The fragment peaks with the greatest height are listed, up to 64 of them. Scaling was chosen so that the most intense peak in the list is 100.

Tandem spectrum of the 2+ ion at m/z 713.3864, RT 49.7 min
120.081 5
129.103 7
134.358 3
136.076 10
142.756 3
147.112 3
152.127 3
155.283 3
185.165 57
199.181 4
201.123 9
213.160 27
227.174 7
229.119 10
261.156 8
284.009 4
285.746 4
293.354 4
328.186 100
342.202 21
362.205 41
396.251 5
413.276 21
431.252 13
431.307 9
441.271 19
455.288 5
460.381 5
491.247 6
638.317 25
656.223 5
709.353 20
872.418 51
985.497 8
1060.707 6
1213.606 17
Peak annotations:
- 147.112: y1 +K
- 261.156: y3 +GG
- 362.205: y4 +T
- 491.247: y5 +Q[+0.9840]
- 638.317: y6 +F
- 709.353: y7 +A
- 872.418: y8 +Y
- 985.497: y9 +I
- 1213.606: y11 +DL
- 213.160: b2 +IV
- 328.186: b3 +D
- 441.271: b4 +L
- 129.103: y1-H2O
- 185.165: a2
- 413.276: a4
- 199.181: internal-LI-CO
- 201.123: internal-DL-CO
- 227.174: internal-LI
- 229.119: internal-DL
- 342.202: internal-DLI
- 120.081: imm(F)
- 136.076: imm(Y)
First choice: IVDLIYAFQ[+0.9840]TGGK
Confidence: 99%
Molecular formula: C67H104N14O20 | Error: +2.2 ppm | Bonds covered: 10 of 12 | Protein: Ribosomal protein S6 kinase beta-1 (RPS6KB1, P23443) | Protein positions: 155-167 | Precursor neutral mass: 1424.758 Da | Order not shown by the fragments: I1-V2

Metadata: The sample is from Homo sapiens. These are HCD spectra.